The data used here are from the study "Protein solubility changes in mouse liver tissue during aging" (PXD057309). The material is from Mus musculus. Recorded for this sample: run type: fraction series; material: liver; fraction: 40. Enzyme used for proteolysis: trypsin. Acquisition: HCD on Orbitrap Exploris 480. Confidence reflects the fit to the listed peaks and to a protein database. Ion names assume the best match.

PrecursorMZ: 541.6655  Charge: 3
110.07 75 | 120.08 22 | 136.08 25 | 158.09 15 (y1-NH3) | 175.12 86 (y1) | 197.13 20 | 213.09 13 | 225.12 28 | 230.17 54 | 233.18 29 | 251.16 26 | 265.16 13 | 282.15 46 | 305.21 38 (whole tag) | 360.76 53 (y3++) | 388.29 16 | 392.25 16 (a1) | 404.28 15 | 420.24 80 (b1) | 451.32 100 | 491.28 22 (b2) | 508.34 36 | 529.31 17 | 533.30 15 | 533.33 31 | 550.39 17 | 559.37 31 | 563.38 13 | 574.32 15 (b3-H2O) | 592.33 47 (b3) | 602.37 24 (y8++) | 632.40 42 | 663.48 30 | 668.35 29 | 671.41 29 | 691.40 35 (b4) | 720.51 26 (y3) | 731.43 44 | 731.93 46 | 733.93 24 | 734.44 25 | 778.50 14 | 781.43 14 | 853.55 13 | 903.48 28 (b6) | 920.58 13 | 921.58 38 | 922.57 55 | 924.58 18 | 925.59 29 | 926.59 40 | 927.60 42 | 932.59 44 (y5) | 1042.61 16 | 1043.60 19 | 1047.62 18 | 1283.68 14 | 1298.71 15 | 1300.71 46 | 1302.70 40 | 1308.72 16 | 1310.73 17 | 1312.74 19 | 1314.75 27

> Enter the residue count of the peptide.
9 amino acid residues.

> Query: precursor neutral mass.
Computed: 1621.975 Da. Method: (m/z − 1.00728) × 3.

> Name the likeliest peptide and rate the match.
1. (+304.21)-DATVPDLK(+304.21)R [0.99]

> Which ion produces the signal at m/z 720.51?
The peak at m/z 720.51 is the ion y3, which here means the last 3 residues (LKR), charge 1+.

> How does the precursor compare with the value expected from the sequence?
Theoretical m/z 541.6622; mass error +6.0 ppm.